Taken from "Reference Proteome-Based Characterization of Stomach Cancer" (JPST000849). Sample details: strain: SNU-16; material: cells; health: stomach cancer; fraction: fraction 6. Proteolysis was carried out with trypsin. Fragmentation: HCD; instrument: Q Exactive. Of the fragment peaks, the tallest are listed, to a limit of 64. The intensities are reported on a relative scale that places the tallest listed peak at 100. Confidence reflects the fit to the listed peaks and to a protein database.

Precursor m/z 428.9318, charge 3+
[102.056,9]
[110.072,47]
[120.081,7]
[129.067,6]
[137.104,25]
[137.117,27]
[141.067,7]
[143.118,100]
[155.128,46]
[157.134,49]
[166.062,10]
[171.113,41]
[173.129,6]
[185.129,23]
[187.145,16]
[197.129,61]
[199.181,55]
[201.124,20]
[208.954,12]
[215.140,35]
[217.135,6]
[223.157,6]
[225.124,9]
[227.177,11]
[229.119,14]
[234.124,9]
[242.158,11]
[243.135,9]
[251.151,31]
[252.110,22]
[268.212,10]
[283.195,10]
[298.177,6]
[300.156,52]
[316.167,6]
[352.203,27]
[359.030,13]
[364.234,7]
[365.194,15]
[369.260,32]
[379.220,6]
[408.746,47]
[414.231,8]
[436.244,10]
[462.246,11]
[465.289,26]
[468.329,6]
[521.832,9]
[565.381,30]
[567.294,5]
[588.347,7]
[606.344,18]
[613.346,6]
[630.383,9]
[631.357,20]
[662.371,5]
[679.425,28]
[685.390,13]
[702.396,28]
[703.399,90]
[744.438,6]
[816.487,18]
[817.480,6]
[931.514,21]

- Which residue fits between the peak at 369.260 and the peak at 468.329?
  Observed 99.069, residue mass 99.068, matched to valine (V).

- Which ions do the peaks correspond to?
  y1 +K(+8) 155.128
y2 +L 268.212
y3 +T 369.260
y4 +V 468.329
y5 +P 565.381
y5(2+) 283.195
y6 +N 679.425
y7 +H 816.487
y7(2+) 408.746
y8(2+) +L 465.289
y9(2+) +I 521.832
b2 +EL 243.135
y1-18 137.117
b2-18 225.124
b5-18 588.347
b6-18 702.396
a1 102.056
a2 215.140
int PVT 298.177
int ILH 364.234
int LHN 365.194
int LHNP 462.246
imm(H) 110.072

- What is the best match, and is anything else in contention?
  ELILHNPVTLK(+8)
How sure: confident

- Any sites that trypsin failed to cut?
  Zero.